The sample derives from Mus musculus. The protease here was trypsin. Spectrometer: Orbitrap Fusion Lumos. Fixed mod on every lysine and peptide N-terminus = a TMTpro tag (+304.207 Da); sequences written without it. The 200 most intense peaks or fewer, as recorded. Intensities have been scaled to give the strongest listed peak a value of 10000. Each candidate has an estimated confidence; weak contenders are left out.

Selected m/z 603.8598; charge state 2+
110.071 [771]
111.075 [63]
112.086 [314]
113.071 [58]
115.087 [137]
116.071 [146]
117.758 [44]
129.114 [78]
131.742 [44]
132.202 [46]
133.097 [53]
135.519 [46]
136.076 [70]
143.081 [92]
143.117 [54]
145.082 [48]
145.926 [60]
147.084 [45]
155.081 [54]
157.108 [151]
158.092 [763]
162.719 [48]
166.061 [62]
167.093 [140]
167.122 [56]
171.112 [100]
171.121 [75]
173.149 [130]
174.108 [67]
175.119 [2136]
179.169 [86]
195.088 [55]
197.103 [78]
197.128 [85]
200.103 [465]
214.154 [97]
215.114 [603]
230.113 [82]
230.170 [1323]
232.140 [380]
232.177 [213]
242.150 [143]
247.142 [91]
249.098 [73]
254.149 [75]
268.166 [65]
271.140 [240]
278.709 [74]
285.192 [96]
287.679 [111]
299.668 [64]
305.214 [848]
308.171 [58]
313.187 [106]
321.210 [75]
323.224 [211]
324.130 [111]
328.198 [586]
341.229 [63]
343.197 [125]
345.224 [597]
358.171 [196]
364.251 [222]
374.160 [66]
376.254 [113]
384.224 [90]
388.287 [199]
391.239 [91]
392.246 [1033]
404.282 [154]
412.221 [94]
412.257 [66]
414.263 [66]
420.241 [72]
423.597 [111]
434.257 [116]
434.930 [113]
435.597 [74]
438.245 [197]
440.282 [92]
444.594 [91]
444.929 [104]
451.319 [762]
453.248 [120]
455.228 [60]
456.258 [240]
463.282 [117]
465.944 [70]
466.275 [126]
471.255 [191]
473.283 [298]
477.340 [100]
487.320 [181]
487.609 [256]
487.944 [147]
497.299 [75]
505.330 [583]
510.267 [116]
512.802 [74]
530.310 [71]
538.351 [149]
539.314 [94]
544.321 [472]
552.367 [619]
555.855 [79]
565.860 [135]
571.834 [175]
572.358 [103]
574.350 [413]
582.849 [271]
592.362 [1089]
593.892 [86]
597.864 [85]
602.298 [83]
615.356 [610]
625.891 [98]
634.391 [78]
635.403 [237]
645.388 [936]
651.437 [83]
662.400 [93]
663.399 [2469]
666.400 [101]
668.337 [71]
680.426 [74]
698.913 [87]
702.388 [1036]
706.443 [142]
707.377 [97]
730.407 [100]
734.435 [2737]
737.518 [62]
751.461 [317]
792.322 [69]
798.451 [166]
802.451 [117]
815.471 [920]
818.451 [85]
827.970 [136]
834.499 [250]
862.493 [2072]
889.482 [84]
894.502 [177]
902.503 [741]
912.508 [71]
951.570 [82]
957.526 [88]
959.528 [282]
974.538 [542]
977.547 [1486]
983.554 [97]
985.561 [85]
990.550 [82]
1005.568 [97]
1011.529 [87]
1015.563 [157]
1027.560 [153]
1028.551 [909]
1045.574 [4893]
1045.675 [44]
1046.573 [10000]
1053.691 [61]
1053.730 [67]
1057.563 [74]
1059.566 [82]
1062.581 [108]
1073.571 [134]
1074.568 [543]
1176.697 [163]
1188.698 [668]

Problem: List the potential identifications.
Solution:
#1 SLSAAQLGR [almost certain]

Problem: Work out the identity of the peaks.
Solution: R-NH3 immonium at 112.09, R immonium at 129.11, y1-H2O at 157.11, y1-NH3 at 158.09, y1 at 175.12, y2-NH3 at 215.11, internal SAA at 230.11, y2 at 232.14, internal AAQ at 271.14, y6-NH3^2 at 299.67, cleaved tag at 305.21, internal AQL at 313.19, y3-NH3 at 328.20, internal LSAA at 343.20, y3 at 345.22, internal SAAQ at 358.17, a1 at 364.25, internal AAQL at 384.22, b1 at 392.25, y4-NH3 at 456.26, y4 at 473.28, a2 at 477.34, b2-H2O at 487.32, b2 at 505.33, y5 at 544.32, b3-H2O at 574.35, b3 at 592.36, y6 at 615.36, a4 at 635.40, b4-H2O at 645.39, b4 at 663.40, y7 at 702.39, a5 at 706.44, b5 at 734.44, y8-NH3 at 798.45, y8 at 815.47, a6 at 834.50, b6 at 862.49